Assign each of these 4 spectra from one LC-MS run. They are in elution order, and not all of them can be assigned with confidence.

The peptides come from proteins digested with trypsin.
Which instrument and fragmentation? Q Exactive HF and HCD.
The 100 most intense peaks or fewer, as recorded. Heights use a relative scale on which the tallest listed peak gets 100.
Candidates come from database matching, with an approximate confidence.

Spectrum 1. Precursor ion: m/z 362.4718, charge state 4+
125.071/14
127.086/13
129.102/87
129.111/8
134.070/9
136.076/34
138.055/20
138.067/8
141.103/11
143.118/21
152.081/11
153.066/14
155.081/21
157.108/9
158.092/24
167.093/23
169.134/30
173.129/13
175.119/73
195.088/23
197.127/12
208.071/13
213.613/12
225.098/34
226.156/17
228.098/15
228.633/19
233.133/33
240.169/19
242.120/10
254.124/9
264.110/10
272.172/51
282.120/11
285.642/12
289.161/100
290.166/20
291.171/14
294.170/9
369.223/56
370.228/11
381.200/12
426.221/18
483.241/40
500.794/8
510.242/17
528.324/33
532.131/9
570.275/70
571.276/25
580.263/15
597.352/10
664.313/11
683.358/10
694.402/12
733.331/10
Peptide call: KTLQLALDLVSSR isolated at M+3
Reliability: outside chance, 25%
Ions assigned:
ion	m/z
y1-18	157.108
y1-17	158.092
y1	175.119

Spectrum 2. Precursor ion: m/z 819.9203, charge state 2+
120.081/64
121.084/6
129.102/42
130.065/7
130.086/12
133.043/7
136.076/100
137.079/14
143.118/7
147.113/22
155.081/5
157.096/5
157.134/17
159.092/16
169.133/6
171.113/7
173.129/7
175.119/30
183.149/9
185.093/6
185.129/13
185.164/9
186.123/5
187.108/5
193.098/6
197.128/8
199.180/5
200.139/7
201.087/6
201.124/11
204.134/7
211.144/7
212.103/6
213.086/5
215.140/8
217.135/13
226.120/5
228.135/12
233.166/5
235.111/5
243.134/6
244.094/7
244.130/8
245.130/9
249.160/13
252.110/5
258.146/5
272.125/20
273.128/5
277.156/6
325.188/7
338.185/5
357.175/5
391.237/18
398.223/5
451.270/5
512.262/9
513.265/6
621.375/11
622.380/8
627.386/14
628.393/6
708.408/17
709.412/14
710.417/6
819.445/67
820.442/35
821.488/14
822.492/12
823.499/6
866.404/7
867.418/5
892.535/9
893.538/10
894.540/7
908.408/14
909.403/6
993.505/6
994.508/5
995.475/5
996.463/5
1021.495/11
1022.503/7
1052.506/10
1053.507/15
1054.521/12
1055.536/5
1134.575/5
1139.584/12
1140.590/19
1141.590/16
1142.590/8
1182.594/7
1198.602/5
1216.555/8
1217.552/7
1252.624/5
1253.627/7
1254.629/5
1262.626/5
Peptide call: DGVIADFEVTQAMLK isolated at M+2
Reliability: probable, 85%
Modifications: none | Calculated monoisotopic mass: 1635.8178 Da | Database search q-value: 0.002
Ions assigned:
ion	m/z
imm(F)	120.081
imm(F) isotope	121.084
y1-18	129.102
y1-17	130.086
y1	147.113
a3	244.130
b3	272.125
b3 isotope	273.128
y3	391.237
y11	1252.624
y11 isotope	1253.627
y11 2nd isotope	1254.629

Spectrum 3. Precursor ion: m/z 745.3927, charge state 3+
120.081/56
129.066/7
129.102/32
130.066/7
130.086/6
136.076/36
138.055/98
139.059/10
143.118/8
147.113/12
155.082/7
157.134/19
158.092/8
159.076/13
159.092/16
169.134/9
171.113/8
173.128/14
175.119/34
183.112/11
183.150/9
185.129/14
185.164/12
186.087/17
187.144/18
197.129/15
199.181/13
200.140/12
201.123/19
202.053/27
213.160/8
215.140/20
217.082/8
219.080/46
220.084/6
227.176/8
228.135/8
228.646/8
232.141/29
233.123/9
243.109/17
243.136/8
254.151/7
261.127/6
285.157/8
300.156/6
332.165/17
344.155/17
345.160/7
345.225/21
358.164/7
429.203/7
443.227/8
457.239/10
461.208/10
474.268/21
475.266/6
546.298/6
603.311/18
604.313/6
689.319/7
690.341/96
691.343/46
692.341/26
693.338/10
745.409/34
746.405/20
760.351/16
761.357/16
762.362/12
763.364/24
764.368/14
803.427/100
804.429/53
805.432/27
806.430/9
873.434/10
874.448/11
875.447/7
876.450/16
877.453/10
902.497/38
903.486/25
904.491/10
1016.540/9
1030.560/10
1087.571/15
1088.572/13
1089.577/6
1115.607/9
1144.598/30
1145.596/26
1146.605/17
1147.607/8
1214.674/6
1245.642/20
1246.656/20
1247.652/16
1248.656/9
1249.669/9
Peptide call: AM(ox)LEDIAILTGGQVISEELGR isolated at M+3
Reliability: secure, 99%
Modifications: oxidation on M2 | Calculated monoisotopic mass: 2230.1515 Da | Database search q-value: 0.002
Ions assigned:
ion	m/z
b2-64	155.082
y1-17	158.092
y1	175.119
b2	219.080
b2 isotope	220.084
y2	232.141
internal GGQ	243.109
internal GQV	285.157
internal DIA	300.156
b3	332.165
internal TGGQ	344.155
internal TGGQ isotope	345.160
y3	345.225
internal LED	358.164
y4-17	457.239
b4	461.208
y4	474.268
y4 isotope	475.266
y5	603.311
y5 isotope	604.313
b6	689.319
y6	690.341
y6 isotope	691.343
y6 2nd isotope	692.341
b7	760.351
b7 isotope	761.357
b7 2nd isotope	762.362
b7 3rd isotope	763.364
y7	803.427
y7 isotope	804.429
y7 2nd isotope	805.432
y7 3rd isotope	806.430
b8	873.434
y8	902.497
y9	1030.560
b10	1087.571
b10 isotope	1088.572
b10 2nd isotope	1089.577
b11	1144.598
b11 isotope	1145.596
b11 2nd isotope	1146.605
b11 3rd isotope	1147.607
y12	1245.642
y12 isotope	1246.656
y12 2nd isotope	1247.652
y12 3rd isotope	1248.656

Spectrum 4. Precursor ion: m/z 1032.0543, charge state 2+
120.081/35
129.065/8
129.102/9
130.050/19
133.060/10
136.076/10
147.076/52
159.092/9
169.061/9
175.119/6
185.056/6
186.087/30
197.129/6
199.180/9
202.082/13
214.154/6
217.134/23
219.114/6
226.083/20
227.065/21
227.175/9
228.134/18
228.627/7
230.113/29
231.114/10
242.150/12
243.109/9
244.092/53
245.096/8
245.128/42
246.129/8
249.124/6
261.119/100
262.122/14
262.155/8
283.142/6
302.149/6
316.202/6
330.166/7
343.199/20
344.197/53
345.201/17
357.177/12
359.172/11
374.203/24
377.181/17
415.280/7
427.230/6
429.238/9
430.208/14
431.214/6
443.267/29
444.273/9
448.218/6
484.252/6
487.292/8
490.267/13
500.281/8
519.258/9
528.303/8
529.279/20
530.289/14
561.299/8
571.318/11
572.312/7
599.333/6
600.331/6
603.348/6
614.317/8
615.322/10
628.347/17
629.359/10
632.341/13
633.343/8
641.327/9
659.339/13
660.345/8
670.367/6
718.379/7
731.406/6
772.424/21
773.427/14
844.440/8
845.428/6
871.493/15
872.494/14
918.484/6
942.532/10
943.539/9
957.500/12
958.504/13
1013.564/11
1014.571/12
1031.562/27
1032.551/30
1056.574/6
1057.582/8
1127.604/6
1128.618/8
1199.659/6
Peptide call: unknown